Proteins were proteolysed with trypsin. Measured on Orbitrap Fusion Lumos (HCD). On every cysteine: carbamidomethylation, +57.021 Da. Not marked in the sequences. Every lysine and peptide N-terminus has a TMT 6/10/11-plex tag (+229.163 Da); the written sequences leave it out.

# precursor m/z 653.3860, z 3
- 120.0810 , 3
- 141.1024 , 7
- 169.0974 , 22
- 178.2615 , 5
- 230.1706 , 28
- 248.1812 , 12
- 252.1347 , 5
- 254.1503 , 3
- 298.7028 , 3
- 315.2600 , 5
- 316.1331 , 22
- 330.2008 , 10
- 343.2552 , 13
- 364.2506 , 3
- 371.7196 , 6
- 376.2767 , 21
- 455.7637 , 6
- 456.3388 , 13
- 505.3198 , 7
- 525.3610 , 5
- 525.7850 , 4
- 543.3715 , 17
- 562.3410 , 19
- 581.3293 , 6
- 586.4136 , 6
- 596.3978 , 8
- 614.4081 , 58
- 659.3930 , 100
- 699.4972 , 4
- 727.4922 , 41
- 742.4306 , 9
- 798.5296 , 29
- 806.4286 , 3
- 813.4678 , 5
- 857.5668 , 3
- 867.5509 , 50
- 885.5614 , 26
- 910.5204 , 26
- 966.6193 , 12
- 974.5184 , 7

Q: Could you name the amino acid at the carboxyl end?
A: The residue is lysine (K).

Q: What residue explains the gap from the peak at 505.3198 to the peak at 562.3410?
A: That is a gap of 57.0212, so it matches glycine (G) (residue mass 57.0215).

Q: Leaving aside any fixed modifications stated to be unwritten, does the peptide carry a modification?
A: Yes, record oxidation on M11.

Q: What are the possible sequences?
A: LISALASVPAM[+15.9949]PGEK
Confidence: 99%
Next best: none

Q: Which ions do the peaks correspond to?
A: 141.1024 is internal PA-CO, 169.0974 is internal PA, 230.1706 is intact tag, 315.2600 is a1, 316.1331 is internal PAM[+15.9949], 330.2008 is y4++, 343.2552 is b1, 376.2767 is y1, 456.3388 is b2, 505.3198 is y2, 525.3610 is b3-H2O, 543.3715 is b3, 562.3410 is y3, 586.4136 is a4, 596.3978 is b4-H2O, 614.4081 is b4, 659.3930 is y4, 699.4972 is a5, 727.4922 is b5, 742.4306 is y5-CH4SO, 798.5296 is b6, 806.4286 is y5, 813.4678 is y6-CH4SO, 857.5668 is a7, 867.5509 is b7-H2O, 885.5614 is b7, 910.5204 is y7-CH4SO, 966.6193 is b8-H2O, 974.5184 is y7

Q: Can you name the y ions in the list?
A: y1, y2, y3, y4, y5 and y7.

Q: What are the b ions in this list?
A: b1, b2, b3, b4, b5, b6 and b7.